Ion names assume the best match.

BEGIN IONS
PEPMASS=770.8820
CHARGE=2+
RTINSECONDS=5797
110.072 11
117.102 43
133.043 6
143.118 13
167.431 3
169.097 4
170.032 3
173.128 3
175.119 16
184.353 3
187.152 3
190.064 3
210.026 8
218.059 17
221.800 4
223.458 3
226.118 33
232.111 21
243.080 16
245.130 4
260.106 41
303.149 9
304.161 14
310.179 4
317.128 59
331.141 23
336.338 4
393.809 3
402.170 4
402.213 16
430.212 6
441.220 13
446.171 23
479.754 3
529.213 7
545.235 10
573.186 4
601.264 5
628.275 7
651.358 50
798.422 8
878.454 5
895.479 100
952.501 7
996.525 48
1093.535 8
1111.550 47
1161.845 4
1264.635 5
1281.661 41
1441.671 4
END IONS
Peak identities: 175.119 [y1] | 304.161 [y2] | 441.220 [y3] | 651.358 [y5] | 798.422 [y6] | 895.479 [y7] | 996.525 [y8] | 1111.550 [y9] | 1281.661 [y11] | 260.106 [b2] | 317.128 [b3] | 430.212 [b4] | 545.235 [b5] | 878.454 [y7-NH3] | 1093.535 [y9-H2O] | 1264.635 [y11-NH3] | 628.275 [b6-H2O] | 232.111 [a2] | 190.064 [internal-C[+57.0215]G-CO] | 218.059 [internal-C[+57.0215]G] | 245.130 [internal-PF] | 331.141 [internal-C[+57.0215]GL] | 446.171 [internal-C[+57.0215]GLD] | 110.072 [immonium H] | 133.043 [immonium C(cam)]
ID: VC[+57.0215]GLDTPFPLHER
Estimated confidence: almost certain
Runners-up: none in contention
Modified residues: carbamidomethylation on C2 | Formula: C68H105N19O20S | Theoretical neutral mass: 1539.7504 Da | Error: -0.6 ppm | Cleavages seen: 10 of 12 | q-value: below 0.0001 | Protein: 3-methyl-2-oxobutanoate dehydrogenase (2-methylpropanoyl-transferring) (LtaPh_3501600, A0A640KSL7) | Protein positions: 335-347 | Residues whose order the peaks leave open: V1-C2, P9-L10

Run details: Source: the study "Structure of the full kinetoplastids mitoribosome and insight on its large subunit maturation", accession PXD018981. Species in the dataset: Leishmania tarentolae and Trypanosoma cruzi cruzi. Protein cleavage by trypsin. Fragment spectra were generated by HCD and measured on Q Exactive.